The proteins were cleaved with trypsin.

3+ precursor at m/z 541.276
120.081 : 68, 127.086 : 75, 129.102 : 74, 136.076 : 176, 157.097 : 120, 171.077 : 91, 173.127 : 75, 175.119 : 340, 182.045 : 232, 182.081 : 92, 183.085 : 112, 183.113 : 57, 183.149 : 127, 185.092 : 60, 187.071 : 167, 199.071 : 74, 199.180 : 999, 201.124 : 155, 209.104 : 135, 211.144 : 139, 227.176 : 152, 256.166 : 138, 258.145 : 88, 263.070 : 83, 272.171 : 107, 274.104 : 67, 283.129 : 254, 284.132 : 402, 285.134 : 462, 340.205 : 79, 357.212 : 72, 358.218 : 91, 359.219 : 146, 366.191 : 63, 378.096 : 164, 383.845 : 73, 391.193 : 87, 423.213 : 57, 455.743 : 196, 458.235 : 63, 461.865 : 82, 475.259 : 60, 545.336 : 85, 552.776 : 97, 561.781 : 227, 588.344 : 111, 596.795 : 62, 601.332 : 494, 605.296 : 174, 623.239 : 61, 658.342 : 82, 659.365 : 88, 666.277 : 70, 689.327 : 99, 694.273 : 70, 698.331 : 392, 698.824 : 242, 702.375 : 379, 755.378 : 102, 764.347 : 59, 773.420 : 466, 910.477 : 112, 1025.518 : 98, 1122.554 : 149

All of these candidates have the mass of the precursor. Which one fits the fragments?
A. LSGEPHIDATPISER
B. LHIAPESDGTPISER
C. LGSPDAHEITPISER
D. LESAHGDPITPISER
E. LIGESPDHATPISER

Answer: E
Matched b and y fragment ions: 7 for A, 4 for B, 5 for C, 4 for D and 13 for E.

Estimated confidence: 0.99
Matched peaks: a2 at 199.180, y5 at 601.332, y7 at 773.420, y13^2 at 698.331, y6 at 702.375, y1 at 175.119, y10^2 at 561.781, y8^2 at 455.743, y11^2 at 605.296, GE internal at 187.071, IS internal at 201.124, b2 at 227.176, y10 at 1122.554, PI internal at 211.144, HA internal at 209.104, PI-28 internal at 183.149, SP-28 internal at 157.097, y8 at 910.477, y13-18^2 at 689.327, y9 at 1025.518, y10-18^2 at 552.776, y3 at 391.193, IS-28 internal at 173.127, GES internal at 274.104, SP internal at 185.092, IS-18 internal at 183.113